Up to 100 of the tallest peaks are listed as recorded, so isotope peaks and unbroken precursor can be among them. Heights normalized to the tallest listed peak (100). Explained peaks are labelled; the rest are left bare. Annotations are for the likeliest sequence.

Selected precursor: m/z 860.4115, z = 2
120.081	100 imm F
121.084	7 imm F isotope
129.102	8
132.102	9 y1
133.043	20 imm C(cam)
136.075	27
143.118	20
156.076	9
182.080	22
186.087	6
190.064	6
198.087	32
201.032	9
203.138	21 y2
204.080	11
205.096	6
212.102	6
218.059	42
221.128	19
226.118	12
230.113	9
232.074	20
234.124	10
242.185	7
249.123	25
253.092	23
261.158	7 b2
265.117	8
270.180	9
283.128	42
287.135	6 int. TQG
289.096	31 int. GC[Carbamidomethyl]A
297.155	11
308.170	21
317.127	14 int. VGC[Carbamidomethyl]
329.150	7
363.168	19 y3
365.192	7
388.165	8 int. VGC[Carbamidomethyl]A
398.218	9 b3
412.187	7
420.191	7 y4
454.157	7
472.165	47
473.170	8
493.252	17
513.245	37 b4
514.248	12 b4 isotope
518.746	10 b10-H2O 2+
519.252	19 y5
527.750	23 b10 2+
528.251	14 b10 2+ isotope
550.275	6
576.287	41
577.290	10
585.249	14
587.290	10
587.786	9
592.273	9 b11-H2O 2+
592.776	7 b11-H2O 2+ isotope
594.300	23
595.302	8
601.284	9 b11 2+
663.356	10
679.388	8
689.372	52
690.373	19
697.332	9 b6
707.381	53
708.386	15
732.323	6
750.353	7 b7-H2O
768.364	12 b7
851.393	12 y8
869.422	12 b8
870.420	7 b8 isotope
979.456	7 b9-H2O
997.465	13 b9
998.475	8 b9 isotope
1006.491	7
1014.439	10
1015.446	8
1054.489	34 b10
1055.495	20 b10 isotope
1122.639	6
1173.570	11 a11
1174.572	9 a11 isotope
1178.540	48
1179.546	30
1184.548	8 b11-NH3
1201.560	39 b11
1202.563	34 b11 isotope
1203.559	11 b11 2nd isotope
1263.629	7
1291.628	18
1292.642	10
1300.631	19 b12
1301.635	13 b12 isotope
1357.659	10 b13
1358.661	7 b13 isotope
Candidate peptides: {"FLHDPSATQGFVGC[Carbamidomethyl]AL": "99%"}
Mods: carbamidomethylation on C14
Bond coverage: 13 of 15
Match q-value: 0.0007
Observed mass: 1718.808 Da

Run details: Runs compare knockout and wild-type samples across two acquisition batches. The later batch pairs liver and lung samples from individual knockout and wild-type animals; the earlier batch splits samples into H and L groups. Sample details: material: lung. The peptides result from digestion with trypsin. Precursors were fragmented using HCD.